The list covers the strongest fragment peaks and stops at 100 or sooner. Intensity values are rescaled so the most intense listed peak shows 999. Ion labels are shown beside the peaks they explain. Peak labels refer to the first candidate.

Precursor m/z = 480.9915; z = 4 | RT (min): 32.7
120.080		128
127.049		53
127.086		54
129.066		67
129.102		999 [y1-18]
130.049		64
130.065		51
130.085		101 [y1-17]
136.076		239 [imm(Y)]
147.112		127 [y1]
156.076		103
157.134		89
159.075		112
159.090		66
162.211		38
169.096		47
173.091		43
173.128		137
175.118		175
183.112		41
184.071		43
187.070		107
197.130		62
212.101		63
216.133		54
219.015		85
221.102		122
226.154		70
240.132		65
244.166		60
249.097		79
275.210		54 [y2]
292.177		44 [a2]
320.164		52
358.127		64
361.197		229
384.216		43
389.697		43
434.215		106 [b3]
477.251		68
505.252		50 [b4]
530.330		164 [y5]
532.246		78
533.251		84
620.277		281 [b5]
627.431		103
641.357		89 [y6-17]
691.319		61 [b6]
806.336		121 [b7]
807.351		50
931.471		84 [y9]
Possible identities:
1. RYNADADALTGDQPASKK	99%
Modified residues: none
Precursor mass error: +1.7 ppm
Intensity explained: 47%
Backbone bonds with an ion: 9 of 17
Observed mass: 1919.937 Da
Order not shown by the fragments: R1-N3, A8-L9, T10-Q13, P14-S16

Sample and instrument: The sample: material: conidial surface peptides (trypsin shaving); medium: potato dextrose agar. The protease used was trypsin. The mass spectrometer used for acquisition was Q Exactive HF.